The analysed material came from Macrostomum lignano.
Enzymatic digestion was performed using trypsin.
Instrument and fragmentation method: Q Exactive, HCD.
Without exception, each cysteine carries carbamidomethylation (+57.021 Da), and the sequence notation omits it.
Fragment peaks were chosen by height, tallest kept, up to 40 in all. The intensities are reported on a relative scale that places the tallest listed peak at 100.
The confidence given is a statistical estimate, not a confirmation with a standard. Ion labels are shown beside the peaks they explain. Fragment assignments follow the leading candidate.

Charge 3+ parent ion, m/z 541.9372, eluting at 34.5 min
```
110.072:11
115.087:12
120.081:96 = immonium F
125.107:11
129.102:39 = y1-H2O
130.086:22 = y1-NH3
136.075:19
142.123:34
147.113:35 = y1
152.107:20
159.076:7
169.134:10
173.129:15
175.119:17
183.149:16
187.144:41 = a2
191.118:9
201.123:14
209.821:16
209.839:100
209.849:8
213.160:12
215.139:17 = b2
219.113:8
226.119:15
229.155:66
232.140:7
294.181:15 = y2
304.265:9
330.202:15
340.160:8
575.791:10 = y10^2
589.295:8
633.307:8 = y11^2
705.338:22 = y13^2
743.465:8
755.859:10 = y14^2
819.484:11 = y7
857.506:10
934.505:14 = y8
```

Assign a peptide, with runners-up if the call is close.
LTGSDSEDALRNAFK, 99%